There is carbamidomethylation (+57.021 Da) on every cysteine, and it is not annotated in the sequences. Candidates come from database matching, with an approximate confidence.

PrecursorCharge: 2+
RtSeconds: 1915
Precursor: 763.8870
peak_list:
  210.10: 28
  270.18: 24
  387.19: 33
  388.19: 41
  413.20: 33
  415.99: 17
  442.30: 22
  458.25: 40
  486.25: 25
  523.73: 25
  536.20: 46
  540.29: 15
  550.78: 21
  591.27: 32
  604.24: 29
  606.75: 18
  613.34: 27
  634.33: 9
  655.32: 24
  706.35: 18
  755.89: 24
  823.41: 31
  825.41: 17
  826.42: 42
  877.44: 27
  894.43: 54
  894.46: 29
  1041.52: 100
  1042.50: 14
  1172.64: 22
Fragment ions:
387.19 b4
486.25 b5
540.29 y4
655.32 y5
823.41 y7
894.43 y8
1041.52 y9
Peptide matches:
* LTDGVFAPADLDHR [0.90]
Formula: C67H103N19O22 | Theoretical neutral mass: 1525.7525 Da | Intensity explained: 32% | Cleavages seen: 6 of 13 | Source protein: Acetyltransferase (CCNA_02292, A0A0H3CA20) | Location: 73-86 | Protein's organism: Caulobacter vibrioides | Observed mass: 1525.759 Da | Residues the ladder does not order: L1-G4, P8-A9, L11-R14

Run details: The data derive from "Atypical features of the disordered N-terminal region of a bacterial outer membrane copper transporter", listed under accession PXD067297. The specimen is from Caulobacter vibrioides NA1000. Protease: trypsin. The mass spectrometer was timsTOF Pro.